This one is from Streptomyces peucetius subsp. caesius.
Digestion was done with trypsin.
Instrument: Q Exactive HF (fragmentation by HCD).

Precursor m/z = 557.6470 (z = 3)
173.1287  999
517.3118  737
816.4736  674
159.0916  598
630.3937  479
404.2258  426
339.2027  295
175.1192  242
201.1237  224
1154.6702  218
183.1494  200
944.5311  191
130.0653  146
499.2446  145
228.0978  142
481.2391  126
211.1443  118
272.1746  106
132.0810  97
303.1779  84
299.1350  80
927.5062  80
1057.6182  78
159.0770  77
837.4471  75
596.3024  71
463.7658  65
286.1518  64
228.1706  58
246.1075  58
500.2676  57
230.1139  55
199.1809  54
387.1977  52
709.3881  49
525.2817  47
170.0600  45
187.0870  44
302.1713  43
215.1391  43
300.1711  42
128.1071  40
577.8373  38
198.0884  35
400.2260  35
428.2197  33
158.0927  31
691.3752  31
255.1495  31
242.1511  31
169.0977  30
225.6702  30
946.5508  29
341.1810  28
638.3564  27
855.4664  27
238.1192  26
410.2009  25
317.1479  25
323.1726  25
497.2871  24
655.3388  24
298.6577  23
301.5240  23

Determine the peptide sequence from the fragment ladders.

Charge 3+ and m/z 557.6470 put the neutral mass of the precursor at 1669.919 Da.

y series read C-terminus first; origin at water plus a proton (19.018):
y1 175.1192: +156.1014 = R
y2 303.1779: +128.0587 = Q
y3 404.2258: +101.0479 = T
y4 517.3118: +113.0860 = L/I
y5 630.3937: +113.0819 = L/I
y6 816.4736: +186.0799 = W
y7 944.5311: +128.0575 = Q
y8 1057.6182: +113.0871 = L/I
y9 1154.6702: +97.0520 = P
Step from the final y ion to the whole peptide (MH+): 516.26 = a gap that this step does not resolve

b series from the N-terminal end, starting value H+ (1.007):
b2 201.1237: +200.1164 = tentatively L/I + S, or T + V, order unknown
b3 302.1713: +101.0476 = T
b? 855.4664: +553.2951 = a gap that this step does not resolve

Given the precursor mass, the b ion at 302.1713 and the y ion at 1154.6702 break bonds that are 215.09 apart: tentatively N + T, or Q + S, order unknown

That gives [gap 200.1164]T[gap 215.09]PLQWLLTQR; these steps do not settle the rest. Each L may be isoleucine.

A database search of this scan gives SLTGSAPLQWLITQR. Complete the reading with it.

The gap of 200.1164 is SL, calculated 200.116.
The gap of 215.09 is GSA, calculated 215.091.
Whole peptide: calculated 1669.915 Da, measured 1669.919.

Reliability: firm, 99%
Assignments: 158.0927 [y1-NH3]; 159.0770 [internal TG]; 159.0916 [imm W]; 169.0977 [internal AP]; 173.1287 [a2]; 175.1192 [y1]; 183.1494 [internal PL-CO]; 201.1237 [b2]; 211.1443 [internal PL]; 215.1391 [internal LT]; 228.0978 [internal TGS-H2O]; 230.1139 [internal TQ]; 242.1511 [internal LQ]; 246.1075 [internal TGS]; 272.1746 [internal WL-CO]; 286.1518 [y2-NH3]; 300.1711 [internal WL]; 302.1713 [b3]; 303.1779 [y2]; 317.1479 [internal TGSA]; 339.2027 [internal PLQ]; 341.1810 [b4-H2O]; 387.1977 [y3-NH3]; 400.2260 [y6-NH3²⁺]; 404.2258 [y3]; 463.7658 [y7-H2O²⁺]; 517.3118 [y4]; 525.2817 [internal PLQW]; 577.8373 [y9²⁺]; 596.3024 [b7-H2O]; 630.3937 [y5]; 709.3881 [b8-H2O]; 816.4736 [y6]; 837.4471 [b9-H2O]; 855.4664 [b9]; 927.5062 [y7-NH3]; 944.5311 [y7]; 1057.6182 [y8]; 1154.6702 [y9]